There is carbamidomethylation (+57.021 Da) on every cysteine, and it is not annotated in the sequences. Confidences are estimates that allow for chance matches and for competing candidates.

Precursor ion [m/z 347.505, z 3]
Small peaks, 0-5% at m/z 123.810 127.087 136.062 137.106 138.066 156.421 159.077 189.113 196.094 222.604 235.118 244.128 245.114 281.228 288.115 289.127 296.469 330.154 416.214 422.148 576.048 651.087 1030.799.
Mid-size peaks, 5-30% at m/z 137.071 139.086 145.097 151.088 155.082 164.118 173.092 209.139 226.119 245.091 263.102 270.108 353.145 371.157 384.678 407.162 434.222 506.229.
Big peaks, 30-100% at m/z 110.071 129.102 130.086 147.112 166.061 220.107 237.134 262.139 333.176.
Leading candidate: VHPGDTTADK (99%)
Molecular formula: C43H69N13O17; Bonds covered: 6 of 9; Protein match: Uncharacterized protein (DASC09_042660, A0AAV5QQE0); Location: 164-173; Residues whose order the peaks leave open: V1-H2, P3-D5
Ion assignments:
ion	m/z
b2	237.13
imm(H)	110.07
y1	147.11
y3	333.18
y1-NH3	130.09
y2	262.14
y1-H2O	129.10
a2	209.14
internal PGD	270.11
internal TA	173.09
y4	434.22
internal PG	155.08
internal TA-CO	145.10
internal PGDT	371.16
b5	506.23
y2-H2O	244.13
internal HP	235.12
y4-H2O	416.21
y2-NH3	245.11
internal PG-CO	127.09

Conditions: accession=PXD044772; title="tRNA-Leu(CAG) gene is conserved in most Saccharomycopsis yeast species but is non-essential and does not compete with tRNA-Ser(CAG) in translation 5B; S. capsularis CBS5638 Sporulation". Sample source (organism): Saccharomycopsis capsularis. Experimental condition: strain: CBS5638; material: cells; treatment: sporulation; time: 24 days; medium: YM agar. The peptides come from proteins digested with trypsin. Instrument = Q Exactive. Fragment peaks have been charge-reduced to 1+ wherever their charge could be determined.